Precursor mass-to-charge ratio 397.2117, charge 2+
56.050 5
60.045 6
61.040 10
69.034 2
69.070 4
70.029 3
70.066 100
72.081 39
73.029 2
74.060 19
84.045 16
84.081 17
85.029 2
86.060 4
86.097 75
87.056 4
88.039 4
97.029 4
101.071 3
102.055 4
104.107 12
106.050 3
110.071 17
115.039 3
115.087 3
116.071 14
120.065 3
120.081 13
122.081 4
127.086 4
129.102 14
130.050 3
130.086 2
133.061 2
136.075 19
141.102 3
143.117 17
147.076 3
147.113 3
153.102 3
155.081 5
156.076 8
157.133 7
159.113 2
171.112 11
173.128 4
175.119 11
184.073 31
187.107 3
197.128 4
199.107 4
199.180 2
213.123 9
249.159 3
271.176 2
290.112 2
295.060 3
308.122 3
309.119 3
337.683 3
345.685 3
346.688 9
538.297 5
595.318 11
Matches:
#1 TPGSYIR (prob. 50%)
#2 other (prob. 50%)
Measured neutral mass: 792.409 Da
Assignments: 60.045: immonium S, 70.066: immonium P, 74.060: a1, 86.097: immonium L/I, 127.086: int(PG-CO), 136.075: immonium Y, 155.081: int(PG), 171.112: a2, 175.119: y1, 199.107: b2, 271.176: y2-NH3, 290.112: int(GSY-H2O), 308.122: int(GSY), 337.683: y6-H2O²⁺, 346.688: y6²⁺, 538.297: y4, 595.318: y5

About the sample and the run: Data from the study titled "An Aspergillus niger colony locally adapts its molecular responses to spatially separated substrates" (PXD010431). The origin of the sample is Aspergillus niger. Recorded for this sample: extract: tryptic peptides. Enzyme used for proteolysis: trypsin. The peptides were measured on Q Exactive.